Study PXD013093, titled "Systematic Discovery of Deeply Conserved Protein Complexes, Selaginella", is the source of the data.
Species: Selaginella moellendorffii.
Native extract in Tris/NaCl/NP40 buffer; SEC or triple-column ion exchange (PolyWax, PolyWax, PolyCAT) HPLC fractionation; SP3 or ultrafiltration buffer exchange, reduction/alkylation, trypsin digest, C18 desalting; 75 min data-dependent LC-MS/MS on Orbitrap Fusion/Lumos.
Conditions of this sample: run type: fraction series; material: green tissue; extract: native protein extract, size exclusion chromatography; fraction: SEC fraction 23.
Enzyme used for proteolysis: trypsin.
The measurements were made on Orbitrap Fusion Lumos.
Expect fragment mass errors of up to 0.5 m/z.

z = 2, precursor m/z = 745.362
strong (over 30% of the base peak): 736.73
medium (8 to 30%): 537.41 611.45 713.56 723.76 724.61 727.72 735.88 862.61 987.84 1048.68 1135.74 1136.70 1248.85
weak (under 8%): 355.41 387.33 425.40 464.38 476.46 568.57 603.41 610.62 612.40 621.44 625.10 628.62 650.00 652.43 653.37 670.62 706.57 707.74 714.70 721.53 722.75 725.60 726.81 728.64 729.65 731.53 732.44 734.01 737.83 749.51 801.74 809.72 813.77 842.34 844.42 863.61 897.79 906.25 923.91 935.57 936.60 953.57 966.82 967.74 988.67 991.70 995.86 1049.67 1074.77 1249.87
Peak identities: 537.41 [y4]; 652.43 [y5 +D]; 862.61 [y7 +LP]; 991.70 [y8 +E]; 1048.68 [y9 +G]; 1135.74 [y10 +S]; 568.57 [y10(2+)]; 1248.85 [y11 +I]; 625.10 [y11(2+)]; 355.41 [b3 +QLI]; 628.62 [b6 +SGE]; 953.57 [b9 +LPD]; 731.53 [y6-18]; 425.40 [b4-17]; 610.62 [b6-18]; 611.45 [b6-17]; 723.76 [b7-18]; 724.61 [b7-17]; 713.56 [a7]; 736.73 [precursor-18(2+)]; 612.40 [b6-17 13C]; 725.60 [b7-17 13C]; 863.61 [y7 13C]; 1049.67 [y9 13C]; 1136.70 [y10 13C]; 1249.87 [y11 13C]
Possible identities:
* QLISGELPDGW(diox)DK (prob. 85%)
* another sequence or form (prob. 15%)
PTMs: dioxidation on W11 | Chemical formula: C65H100N16O24 | Calculated monoisotopic mass: 1488.7096 Da | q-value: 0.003 | Stretches of unproven order: Q1-L2, L7-P8, G10-K13